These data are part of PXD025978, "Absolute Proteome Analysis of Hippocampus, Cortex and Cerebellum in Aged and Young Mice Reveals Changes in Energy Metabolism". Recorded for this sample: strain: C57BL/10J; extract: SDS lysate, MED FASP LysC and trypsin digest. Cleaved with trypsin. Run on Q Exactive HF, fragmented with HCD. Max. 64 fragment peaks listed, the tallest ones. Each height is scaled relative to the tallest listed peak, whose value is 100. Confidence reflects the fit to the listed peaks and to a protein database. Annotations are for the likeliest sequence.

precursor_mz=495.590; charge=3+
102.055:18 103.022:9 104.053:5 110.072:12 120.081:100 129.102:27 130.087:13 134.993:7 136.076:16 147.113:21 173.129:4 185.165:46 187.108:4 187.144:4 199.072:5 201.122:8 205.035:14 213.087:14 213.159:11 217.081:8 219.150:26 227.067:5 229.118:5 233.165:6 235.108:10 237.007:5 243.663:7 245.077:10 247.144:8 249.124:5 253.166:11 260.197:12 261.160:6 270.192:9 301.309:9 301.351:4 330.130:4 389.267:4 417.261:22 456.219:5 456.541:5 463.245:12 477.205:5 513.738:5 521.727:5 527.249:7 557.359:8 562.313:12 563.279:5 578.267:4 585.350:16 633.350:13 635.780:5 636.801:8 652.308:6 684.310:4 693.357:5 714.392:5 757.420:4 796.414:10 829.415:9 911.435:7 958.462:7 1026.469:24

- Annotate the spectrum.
  147.113	y1 +K
463.245	y4 +GCR
562.313	y5 +V
633.350	y6 +A
796.414	y7 +Y
911.435	y8 +D
456.219	y8++
1026.469	y9 +D
513.738	y9++
636.801	y11++ +FV
213.159	b2 +VI
129.102	y1-H2O
130.087	y1-NH3
185.165	a2
219.150	int. FV-CO
233.165	int. IF-CO
235.108	int. YA
247.144	int. FV
261.160	int. IF
330.130	int. VDD
120.081	imm F
136.076	imm Y

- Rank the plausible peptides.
  VIFVDDYAVGCRK
Certainty: confident
Probable co-eluting peptide: LRFPAEDEFPDLSSHNNHM(ox)AK (5+, m/z 495.03): b2 270.192, b3 417.261, b5 585.350, b6 714.392, b7 829.415, b8 958.462